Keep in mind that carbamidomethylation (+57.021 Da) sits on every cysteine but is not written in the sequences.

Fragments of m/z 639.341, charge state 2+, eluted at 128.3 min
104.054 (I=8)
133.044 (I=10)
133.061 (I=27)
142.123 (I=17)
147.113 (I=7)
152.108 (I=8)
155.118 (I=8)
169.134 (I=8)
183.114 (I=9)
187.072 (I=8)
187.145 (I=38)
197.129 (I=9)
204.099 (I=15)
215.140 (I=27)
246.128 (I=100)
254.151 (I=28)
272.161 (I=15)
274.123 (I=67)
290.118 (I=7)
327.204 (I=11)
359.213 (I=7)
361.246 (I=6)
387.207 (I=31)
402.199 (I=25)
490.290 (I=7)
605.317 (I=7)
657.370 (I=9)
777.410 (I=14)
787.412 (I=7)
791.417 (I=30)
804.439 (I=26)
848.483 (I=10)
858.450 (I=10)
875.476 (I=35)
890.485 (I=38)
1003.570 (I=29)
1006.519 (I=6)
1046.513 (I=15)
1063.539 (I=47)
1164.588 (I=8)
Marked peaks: 133.06 y1 +N, 204.10 y2 +A, 402.20 y4 +PT, 657.37 y6 +RV, 804.44 y7 +F, 875.48 y8 +A, 1006.52 y9 +M, 1063.54 y10 +G, 1164.59 y11 +T, 215.14 b2 +LT, 272.16 b3 +G, 777.41 b7, 187.07 y2-NH3, 787.41 y7-NH3, 1046.51 y10-NH3, 197.13 b2-H2O, 254.15 b3-H2O, 187.15 a2, 290.12 int(TGM), 104.05 imm(M)
Suggested sequence: LTGMAFRVPTAN
P(correct): 99%
Molecular formula: C56H92N16O16S
Theoretical neutral mass: 1276.6598 Da
Explained intensity: 47%
Source protein: Glyceraldehyde-3-phosphate dehydrogenase (GAPDH, P04406)
Observed mass: 1276.667 Da

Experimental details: Sample from Homo sapiens. Recorded for this sample: material: colorectal tissue, microdissected cells (FFPE); clinical group: cancer. Fragmentation: HCD.